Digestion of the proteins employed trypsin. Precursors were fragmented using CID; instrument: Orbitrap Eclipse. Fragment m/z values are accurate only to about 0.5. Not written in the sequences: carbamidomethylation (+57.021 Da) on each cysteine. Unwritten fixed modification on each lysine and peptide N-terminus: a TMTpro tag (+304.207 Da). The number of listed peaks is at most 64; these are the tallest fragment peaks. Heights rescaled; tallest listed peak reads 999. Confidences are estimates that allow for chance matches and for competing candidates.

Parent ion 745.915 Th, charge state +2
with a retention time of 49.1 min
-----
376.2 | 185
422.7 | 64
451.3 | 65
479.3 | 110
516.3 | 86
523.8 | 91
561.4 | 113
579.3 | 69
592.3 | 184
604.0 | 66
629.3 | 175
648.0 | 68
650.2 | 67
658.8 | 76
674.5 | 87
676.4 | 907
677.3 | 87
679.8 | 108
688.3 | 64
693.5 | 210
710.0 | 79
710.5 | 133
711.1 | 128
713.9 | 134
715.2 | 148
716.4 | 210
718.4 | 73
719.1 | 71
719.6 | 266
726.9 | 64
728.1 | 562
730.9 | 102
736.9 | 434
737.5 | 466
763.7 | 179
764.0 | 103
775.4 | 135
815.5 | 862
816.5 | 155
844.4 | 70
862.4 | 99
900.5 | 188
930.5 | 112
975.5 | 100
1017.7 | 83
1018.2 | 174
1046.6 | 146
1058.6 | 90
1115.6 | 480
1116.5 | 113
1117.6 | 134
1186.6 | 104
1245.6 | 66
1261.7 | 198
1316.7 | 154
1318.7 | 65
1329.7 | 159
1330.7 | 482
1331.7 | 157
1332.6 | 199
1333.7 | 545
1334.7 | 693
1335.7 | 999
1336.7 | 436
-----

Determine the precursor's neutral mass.
The expression (m/z − 1.00728) × 2 evaluates to 1489.815 Da.

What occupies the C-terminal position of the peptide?
Residue: arginine (R).

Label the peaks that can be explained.
516.3,y5
629.3,y6
716.4,y7
815.5,y8
930.5,y9
1058.6,y10
1115.6,y11
376.2,b1
561.4,b3
676.4,b4
775.4,b5
862.4,b6
975.5,b7
1046.6,b8
1117.6,b9
1245.6,b10
1316.7,b11
844.4,b6-H2O
736.9,precursor-H2O++
677.3,b4 M+1
816.5,y8 M+1
1116.5,y11 M+1

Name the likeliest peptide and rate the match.
AGQDVSLAAQAR
Conf.: 0.99

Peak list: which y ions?
y5, y6, y7, y8, y9, y10 and y11.

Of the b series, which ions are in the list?
b1, b3, b4, b5, b6, b7, b8, b9, b10 and b11.